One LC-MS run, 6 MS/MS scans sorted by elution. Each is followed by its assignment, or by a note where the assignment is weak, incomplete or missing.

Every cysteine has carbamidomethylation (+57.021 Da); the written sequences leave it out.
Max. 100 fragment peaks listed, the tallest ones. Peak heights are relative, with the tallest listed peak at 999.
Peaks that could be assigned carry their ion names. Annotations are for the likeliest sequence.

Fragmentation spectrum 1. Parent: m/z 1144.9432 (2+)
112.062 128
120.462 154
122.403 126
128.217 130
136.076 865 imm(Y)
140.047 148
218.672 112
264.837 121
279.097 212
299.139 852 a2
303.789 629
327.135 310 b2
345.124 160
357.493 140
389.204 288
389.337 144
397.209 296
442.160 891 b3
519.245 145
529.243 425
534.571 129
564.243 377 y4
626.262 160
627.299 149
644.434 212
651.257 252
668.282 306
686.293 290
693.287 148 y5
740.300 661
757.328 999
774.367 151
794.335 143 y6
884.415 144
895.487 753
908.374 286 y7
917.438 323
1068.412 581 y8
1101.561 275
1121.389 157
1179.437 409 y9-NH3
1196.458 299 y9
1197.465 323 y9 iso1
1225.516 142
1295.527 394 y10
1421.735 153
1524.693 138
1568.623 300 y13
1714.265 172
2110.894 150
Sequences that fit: {"YYDYDGSEVQCNTECEQK as its M+1 isotope": "99%"}
Modifications: only the fixed ones
Theoretical neutral mass: 2286.8681 Da
Explained intensity: 40%
Observed mass: 2287.872 Da (M+1 peak)

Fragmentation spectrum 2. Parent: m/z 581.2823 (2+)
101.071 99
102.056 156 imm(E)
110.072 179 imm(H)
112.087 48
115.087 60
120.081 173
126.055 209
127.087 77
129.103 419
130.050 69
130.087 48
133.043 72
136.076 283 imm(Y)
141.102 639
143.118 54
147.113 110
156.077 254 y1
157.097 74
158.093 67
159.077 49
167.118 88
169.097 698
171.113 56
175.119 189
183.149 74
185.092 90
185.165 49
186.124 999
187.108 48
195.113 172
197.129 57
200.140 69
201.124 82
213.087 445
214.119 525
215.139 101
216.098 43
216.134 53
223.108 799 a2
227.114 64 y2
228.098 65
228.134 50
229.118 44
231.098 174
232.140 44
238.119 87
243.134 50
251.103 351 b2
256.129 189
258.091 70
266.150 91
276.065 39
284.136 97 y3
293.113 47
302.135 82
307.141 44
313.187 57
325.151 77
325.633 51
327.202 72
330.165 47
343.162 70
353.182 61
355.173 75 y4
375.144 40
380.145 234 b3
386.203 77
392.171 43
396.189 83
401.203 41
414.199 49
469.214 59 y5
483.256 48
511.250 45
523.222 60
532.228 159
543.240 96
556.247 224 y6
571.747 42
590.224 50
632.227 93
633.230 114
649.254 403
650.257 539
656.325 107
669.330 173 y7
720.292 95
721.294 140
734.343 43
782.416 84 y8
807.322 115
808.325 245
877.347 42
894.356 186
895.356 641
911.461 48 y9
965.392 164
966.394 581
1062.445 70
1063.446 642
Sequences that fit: {"SYEILSNAGAH": "99%"}
Modifications: none
Theoretical neutral mass: 1160.5462 Da
Explained intensity: 20%
Observed mass: 1160.550 Da
Peptide ends: one end was not made by the enzyme

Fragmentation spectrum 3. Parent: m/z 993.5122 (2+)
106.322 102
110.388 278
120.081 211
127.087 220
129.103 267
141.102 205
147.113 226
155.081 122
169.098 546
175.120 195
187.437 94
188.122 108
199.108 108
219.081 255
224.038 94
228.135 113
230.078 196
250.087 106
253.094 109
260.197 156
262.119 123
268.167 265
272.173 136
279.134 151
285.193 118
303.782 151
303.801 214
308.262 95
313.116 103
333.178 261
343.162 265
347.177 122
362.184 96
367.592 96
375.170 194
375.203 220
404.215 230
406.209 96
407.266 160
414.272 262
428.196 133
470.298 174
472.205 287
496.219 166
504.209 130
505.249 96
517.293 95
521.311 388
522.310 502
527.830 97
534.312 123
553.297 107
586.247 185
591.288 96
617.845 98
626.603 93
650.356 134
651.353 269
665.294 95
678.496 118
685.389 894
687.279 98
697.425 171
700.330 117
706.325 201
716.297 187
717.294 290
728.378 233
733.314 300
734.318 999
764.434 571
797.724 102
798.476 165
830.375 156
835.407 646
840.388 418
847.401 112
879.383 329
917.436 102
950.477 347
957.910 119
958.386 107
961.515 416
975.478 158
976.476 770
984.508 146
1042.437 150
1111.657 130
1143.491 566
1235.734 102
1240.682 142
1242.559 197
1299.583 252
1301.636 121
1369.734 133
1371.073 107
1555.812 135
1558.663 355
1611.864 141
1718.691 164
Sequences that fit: no reliable match
Observed mass: 1985.010 Da

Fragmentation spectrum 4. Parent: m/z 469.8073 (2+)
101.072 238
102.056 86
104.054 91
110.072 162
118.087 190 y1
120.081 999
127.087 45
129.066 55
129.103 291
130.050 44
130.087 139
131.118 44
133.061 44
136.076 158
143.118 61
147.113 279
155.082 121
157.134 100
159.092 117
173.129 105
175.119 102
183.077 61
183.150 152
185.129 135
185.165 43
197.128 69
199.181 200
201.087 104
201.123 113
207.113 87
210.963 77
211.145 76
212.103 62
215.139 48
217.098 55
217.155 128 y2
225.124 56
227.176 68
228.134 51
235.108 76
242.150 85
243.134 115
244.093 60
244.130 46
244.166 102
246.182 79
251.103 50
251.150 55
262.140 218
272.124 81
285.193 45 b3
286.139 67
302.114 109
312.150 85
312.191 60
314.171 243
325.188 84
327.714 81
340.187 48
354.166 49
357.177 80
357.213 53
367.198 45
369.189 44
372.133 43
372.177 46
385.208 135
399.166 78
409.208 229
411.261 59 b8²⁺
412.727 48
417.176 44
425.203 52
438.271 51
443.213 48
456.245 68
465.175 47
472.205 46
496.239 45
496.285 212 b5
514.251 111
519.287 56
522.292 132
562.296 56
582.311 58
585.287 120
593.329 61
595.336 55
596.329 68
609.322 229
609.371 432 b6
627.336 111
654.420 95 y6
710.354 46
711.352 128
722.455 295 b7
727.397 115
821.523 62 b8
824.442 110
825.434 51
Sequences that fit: {"KGVPNILVV": "55%", "anything else": "45%"}
Observed mass: 937.600 Da

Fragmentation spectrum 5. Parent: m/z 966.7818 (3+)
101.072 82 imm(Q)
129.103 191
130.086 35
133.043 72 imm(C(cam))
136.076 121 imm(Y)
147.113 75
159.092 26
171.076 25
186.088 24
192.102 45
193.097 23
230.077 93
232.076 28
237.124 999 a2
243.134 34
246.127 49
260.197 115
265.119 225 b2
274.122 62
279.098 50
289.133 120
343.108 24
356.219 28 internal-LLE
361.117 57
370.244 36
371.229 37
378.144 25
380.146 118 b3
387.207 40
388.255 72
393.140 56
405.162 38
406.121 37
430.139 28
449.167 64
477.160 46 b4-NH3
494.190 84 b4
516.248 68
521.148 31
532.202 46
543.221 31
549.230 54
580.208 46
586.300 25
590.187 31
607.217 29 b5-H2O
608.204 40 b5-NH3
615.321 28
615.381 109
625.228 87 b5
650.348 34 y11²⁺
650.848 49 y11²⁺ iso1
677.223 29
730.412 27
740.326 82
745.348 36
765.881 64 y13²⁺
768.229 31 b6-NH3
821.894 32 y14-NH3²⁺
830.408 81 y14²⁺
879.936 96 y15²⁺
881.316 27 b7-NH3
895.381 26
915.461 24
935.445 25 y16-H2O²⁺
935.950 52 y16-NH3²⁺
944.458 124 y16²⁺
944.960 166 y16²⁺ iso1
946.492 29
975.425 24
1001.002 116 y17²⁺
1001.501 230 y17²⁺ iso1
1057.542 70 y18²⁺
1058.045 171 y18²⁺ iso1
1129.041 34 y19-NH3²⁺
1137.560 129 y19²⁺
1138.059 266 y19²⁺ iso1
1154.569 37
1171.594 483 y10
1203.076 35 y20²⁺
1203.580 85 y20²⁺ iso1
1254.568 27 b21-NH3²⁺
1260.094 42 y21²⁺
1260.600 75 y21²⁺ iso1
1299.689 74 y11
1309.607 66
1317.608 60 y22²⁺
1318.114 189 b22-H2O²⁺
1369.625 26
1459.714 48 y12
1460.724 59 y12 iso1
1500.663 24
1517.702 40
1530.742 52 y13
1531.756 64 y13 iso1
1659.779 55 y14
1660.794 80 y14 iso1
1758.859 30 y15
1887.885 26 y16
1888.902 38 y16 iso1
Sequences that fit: {"TYDNMCLLEVEACKPENTDQLQLN": "90%"}
Modifications: only the fixed ones
Theoretical neutral mass: 2897.2881 Da
Explained intensity: 68%
Observed mass: 2897.324 Da
Peptide ends: one end was not made by the enzyme

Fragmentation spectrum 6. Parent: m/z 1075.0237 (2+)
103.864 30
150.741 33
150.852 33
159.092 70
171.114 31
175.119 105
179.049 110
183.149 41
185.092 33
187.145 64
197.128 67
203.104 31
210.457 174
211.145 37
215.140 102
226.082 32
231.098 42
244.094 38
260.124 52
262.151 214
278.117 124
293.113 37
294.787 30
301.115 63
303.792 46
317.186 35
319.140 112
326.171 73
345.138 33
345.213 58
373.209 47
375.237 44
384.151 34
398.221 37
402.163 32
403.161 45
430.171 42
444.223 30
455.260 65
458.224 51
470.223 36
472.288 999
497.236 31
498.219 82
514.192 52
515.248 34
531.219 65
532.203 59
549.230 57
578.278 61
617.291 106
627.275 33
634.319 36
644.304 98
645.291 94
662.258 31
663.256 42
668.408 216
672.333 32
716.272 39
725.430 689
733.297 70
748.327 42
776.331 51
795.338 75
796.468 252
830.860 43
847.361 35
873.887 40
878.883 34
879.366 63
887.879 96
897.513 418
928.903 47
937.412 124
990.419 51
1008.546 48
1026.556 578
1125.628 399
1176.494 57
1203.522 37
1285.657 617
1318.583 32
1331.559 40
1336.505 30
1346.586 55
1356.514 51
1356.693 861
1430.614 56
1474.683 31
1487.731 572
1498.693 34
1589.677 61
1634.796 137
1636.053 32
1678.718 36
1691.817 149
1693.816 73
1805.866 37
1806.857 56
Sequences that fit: none found
Observed mass: 2148.033 Da

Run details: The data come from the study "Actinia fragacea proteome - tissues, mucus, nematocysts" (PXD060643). Organism: Actinia fragacea. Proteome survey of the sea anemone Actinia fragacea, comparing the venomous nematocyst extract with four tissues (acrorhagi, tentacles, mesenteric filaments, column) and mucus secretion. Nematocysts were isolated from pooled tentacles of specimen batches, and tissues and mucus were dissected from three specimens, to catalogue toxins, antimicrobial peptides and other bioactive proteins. Conditions of this sample: extract: SDT buffer protein extract, trypsin digest. The sample was digested using trypsin. These are HCD spectra acquired on Q Exactive HF.